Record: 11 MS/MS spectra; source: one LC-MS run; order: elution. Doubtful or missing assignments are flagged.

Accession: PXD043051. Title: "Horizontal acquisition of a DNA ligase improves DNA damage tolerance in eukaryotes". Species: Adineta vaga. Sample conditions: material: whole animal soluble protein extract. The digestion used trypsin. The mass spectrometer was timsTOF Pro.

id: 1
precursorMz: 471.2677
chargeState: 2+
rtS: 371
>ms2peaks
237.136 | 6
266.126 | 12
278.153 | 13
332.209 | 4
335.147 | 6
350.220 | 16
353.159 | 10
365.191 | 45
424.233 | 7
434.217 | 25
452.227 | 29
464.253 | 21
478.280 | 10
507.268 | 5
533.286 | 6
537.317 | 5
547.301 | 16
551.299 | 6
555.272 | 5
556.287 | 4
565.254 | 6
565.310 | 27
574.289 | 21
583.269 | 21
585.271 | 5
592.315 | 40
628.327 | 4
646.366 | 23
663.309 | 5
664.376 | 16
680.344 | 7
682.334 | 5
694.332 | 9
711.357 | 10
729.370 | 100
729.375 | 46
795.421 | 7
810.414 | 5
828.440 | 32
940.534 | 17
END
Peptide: LVHQSVMK
Posterior probability: 99%
PTMs: none | Elemental formula: C41H72N12O11S | Monoisotopic mass: 940.5164 Da | Precursor mass error: +4.7 ppm | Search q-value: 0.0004 | Neutral mass: 940.521 Da | Stretches of unproven order: none
Ions assigned:
mz,ion
237.136,VH internal
266.126,HQ internal
278.153,y2+
332.209,b3-H2O+
335.147,HQS-H2O internal
350.220,b3+
353.159,HQS internal
365.191,y6++
452.227,VHQS internal
464.253,y4+
478.280,b4+
537.317,a5+
547.301,b5-H2O+
565.310,b5+
592.315,y5+
646.366,b6-H2O+
664.376,b6+
711.357,y6-H2O+
729.370,y6+
795.421,b7+
810.414,y7-H2O+
828.440,y7+

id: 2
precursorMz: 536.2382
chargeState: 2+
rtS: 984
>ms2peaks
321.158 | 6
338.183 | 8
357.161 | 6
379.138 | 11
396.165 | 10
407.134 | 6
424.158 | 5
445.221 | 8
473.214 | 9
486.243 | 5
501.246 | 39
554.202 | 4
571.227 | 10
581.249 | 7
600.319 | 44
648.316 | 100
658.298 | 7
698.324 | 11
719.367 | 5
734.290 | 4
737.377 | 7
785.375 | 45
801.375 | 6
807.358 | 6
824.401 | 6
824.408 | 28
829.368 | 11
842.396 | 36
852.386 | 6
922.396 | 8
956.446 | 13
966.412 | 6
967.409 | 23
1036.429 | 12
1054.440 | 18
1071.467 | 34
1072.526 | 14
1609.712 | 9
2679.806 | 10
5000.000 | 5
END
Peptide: DNGHFYYR
Posterior probability: 99%
PTMs: none | Elemental formula: C49H62N14O14 | Monoisotopic mass: 1070.4570 Da | Precursor mass error: +4.5 ppm | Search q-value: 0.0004 | Neutral mass: 1070.462 Da | Stretches of unproven order: Y7-R8
Ions assigned:
mz,ion
321.158,y2-NH3+
338.183,y2+
396.165,a4+
407.134,b4-NH3+
424.158,b4+
501.246,y3+
554.202,b5-NH3+
571.227,b5+
648.316,y4+
734.290,b6+
785.375,y5+
842.396,y6+
956.446,y7+
1071.467,prec+
Likely co-fragmented peptide: TFSHPQMPK/2 at m/z 536.77, with b4+ 473.214, y5+ 600.319, b6+ 698.324, y6+ 737.377, y7+ 824.408, b7+ 829.368

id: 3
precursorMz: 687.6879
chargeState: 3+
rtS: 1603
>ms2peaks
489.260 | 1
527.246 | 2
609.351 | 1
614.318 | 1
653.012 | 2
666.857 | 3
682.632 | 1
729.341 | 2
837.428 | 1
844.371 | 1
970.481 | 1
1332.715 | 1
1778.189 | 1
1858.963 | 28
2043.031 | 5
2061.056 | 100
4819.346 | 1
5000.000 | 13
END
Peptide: RPIAQWHSLKDPEDGKPS
Posterior probability: 60%
Neutral mass: 2060.042 Da
Ions assigned:
mz,ion
527.246,PEDGK internal
609.351,b10++
666.857,b11++
729.341,y7+
837.428,b14++
844.371,y8+
1332.715,b11+
1858.963,b16+
2061.056,prec+

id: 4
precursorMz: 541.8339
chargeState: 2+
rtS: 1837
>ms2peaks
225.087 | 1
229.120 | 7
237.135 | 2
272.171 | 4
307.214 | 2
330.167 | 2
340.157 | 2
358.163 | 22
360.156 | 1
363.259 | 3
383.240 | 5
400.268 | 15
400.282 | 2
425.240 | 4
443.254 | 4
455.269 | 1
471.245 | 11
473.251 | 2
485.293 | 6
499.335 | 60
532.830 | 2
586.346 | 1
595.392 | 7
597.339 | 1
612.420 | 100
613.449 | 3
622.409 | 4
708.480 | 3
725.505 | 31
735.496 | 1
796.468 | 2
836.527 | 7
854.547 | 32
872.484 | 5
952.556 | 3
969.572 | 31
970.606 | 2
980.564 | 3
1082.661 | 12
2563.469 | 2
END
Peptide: LDEIIVKPR
Posterior probability: 99%
PTMs: none | Elemental formula: C49H87N13O14 | Monoisotopic mass: 1081.6495 Da | Precursor mass error: +3.4 ppm | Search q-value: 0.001 | Neutral mass: 1081.653 Da | Stretches of unproven order: P8-R9
Ions assigned:
mz,ion
229.120,b2+
272.171,y2+
330.167,a3+
340.157,b3-H2O+
358.163,b3+
363.259,y6++
383.240,y3-NH3+
400.268,y3+
443.254,a4+
471.245,b4+
485.293,y8++
499.335,y4+
532.830,prec-H2O++
595.392,y5-NH3+
612.420,y5+
708.480,y6-NH3+
725.505,y6+
836.527,y7-H2O+
854.547,y7+
952.556,y8-NH3+
969.572,y8+
1082.661,prec+

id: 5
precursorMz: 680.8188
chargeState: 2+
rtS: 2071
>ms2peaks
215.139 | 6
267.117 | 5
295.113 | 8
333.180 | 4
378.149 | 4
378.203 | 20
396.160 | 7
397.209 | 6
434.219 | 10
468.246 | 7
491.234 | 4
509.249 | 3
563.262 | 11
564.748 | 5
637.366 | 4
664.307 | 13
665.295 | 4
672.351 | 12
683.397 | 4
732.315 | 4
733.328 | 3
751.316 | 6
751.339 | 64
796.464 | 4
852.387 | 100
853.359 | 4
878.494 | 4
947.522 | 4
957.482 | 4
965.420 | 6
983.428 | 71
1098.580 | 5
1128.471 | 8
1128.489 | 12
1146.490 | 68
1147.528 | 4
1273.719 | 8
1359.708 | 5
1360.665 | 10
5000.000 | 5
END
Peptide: TLYMTSTEQMR
Posterior probability: 99%
PTMs: none | Elemental formula: C56H93N15O20S2 | Monoisotopic mass: 1359.6163 Da | Precursor mass error: +5.0 ppm | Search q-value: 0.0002 | Neutral mass: 1359.623 Da | Stretches of unproven order: T1-L2, Q9-R11
Ions assigned:
mz,ion
215.139,b2+
267.117,YM-CO internal
295.113,YM internal
378.149,YMT-H2O internal
378.203,b3+
396.160,YMT internal
434.219,y3+
491.234,b4-H2O+
563.262,y4+
564.748,y9-H2O++
664.307,y5+
733.328,y6-H2O+
751.339,y6+
852.387,y7+
965.420,y8-H2O+
983.428,y8+
1128.489,y9-H2O+
1146.490,y9+

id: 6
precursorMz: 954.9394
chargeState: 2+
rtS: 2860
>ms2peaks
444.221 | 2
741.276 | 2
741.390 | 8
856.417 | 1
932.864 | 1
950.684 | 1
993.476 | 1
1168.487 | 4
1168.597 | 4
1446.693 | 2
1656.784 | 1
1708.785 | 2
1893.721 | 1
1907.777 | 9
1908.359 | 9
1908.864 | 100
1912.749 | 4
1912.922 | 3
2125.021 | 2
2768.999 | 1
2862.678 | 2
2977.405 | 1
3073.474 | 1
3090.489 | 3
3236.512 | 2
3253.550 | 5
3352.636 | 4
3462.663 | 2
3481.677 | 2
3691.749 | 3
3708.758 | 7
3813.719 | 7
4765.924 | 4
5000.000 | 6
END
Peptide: AEFDYDPSKDPSIPGDR
Posterior probability: 90%
PTMs: none | Elemental formula: C83H121N21O31 | Monoisotopic mass: 1907.8537 Da | Precursor mass error: +5.5 ppm | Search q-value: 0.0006 | Neutral mass: 1907.864 Da | Stretches of unproven order: A1-E2, F3-D4, Y5-D6, P7-K9, P11-I13, P14-R17
Ions assigned:
mz,ion
444.221,y4+
741.276,b6+
741.390,y7+
856.417,y8+
1168.487,b10+
1168.597,y11+
1446.693,y13+
1708.785,y15+
1908.864,prec+

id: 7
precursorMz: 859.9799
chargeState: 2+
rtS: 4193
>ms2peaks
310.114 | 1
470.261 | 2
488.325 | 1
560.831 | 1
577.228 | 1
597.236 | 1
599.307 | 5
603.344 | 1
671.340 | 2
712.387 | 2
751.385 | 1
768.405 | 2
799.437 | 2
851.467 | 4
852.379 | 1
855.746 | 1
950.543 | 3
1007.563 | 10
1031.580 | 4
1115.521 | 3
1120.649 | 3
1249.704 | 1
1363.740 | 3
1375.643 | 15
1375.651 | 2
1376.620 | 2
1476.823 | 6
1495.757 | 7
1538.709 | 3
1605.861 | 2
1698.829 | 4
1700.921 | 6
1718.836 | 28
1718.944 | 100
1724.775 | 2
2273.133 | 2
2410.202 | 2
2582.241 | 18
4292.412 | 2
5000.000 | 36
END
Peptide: IELNEIGPHIDLTVR
Posterior probability: 99%
PTMs: none | Elemental formula: C76H127N21O24 | Monoisotopic mass: 1717.9363 Da | Precursor mass error: +5.2 ppm | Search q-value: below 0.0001 | Neutral mass: 1717.945 Da | Stretches of unproven order: P8-I10, L12-R15
Ions assigned:
mz,ion
470.261,b4+
488.325,y4+
560.831,y10++
599.307,b5+
603.344,y5+
712.387,b6+
851.467,prec-NH3++
950.543,y8+
1007.563,y9+
1120.649,y10+
1249.704,y11+
1363.740,y12+
1476.823,y13+
1605.861,y14+
1718.944,prec+

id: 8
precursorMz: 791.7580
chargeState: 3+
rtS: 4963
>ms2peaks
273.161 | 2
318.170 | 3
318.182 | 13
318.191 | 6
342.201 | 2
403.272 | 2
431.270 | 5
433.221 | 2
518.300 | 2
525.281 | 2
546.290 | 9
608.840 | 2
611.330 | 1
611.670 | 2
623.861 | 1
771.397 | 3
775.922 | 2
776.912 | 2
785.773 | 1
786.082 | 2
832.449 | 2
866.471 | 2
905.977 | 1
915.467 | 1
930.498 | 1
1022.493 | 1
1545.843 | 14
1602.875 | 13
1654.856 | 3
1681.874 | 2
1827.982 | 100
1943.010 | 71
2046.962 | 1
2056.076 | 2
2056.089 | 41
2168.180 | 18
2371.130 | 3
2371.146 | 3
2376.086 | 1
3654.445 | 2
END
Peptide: GFLIDPQGPTTFGRPVGLLEMK
Posterior probability: 90%
PTMs: none | Elemental formula: C109H173N27O30S | Monoisotopic mass: 2372.2562 Da | Precursor mass error: -1.7 ppm | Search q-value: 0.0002 | Neutral mass: 2372.252 Da | Stretches of unproven order: G1-L3, P6-Q7, P9-T11, F12-K22
Ions assigned:
mz,ion
318.182,b3+
342.201,LID internal
403.272,a4+
431.270,b4+
518.300,a5+
546.290,b5+
623.861,y11++
771.397,b7+
786.082,prec-NH3+++
905.977,y17-NH3++
1545.843,y14+
1602.875,y15+
1827.982,y17+
1943.010,y18+
2056.089,y19+

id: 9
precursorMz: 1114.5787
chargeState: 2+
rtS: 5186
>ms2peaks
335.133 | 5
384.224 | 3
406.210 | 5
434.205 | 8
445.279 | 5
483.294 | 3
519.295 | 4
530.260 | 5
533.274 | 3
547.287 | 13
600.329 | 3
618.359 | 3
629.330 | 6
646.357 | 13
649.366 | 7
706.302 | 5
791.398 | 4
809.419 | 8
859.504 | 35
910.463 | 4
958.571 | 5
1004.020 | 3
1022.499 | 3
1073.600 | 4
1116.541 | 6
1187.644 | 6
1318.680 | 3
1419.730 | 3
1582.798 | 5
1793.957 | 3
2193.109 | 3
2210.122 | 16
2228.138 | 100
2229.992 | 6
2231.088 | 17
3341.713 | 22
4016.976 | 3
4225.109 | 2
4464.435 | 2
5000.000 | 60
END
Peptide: YNGVIVYTMNDVPLGFGVAAK
Posterior probability: 99%
PTMs: none | Elemental formula: C103H158N24O29S | Monoisotopic mass: 2227.1347 Da | Precursor mass error: +3.6 ppm | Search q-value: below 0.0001 | Neutral mass: 2227.143 Da | Stretches of unproven order: Y1-G3, P13-L14, G15-F16, G17-K21
Ions assigned:
mz,ion
335.133,b3+
384.224,NGVI internal
406.210,a4+
434.205,b4+
445.279,y5+
519.295,a5+
530.260,b5-NH3+
547.287,b5+
618.359,a6+
629.330,b6-NH3+
646.357,b6+
649.366,y7+
809.419,b7+
859.504,y9+
910.463,b8+
958.571,y10+
1073.600,y11+
1187.644,y12+
1318.680,y13+
1419.730,y14+
1582.798,y15+
2228.138,prec+

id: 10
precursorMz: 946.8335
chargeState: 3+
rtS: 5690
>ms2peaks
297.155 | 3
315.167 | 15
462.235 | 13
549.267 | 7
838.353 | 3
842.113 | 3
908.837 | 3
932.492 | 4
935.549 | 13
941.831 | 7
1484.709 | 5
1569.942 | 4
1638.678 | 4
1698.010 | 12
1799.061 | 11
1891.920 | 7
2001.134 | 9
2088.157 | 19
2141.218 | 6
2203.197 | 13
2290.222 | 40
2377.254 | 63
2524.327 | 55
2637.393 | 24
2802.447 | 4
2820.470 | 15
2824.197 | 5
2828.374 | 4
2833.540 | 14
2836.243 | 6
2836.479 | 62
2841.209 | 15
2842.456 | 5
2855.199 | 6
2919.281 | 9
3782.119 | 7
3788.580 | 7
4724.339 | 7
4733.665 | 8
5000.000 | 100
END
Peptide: NSLFSSDSMATGALSFQRPLLVILDR
Posterior probability: 90%
PTMs: none | Elemental formula: C125H204N34O39S | Monoisotopic mass: 2837.4746 Da | Precursor mass error: +1.4 ppm | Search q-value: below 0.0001 | Neutral mass: 2837.479 Da | Stretches of unproven order: N1-S2, G12-A13, L14-R26
Ions assigned:
mz,ion
297.155,b3-H2O+
315.167,b3+
462.235,b4+
549.267,b5+
838.353,b8+
842.113,y23+++
935.549,y17++
1569.942,y13+
1698.010,y15+
1799.061,y16+
2001.134,y18+
2088.157,y19+
2203.197,y20+
2290.222,y21+
2377.254,y22+
2524.327,y23+
2637.393,y24+

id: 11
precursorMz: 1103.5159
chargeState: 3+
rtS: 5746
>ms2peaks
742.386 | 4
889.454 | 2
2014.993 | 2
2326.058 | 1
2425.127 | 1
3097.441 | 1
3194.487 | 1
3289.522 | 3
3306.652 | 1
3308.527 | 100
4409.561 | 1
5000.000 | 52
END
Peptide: NPDPNEFYSMVPTSAHSGDGMGSLIAMIIEK
Posterior probability: 60%
Neutral mass: 3307.526 Da
Ions assigned:
mz,ion
2014.993,y20+
3097.441,y29+
3194.487,y30+
3308.527,prec+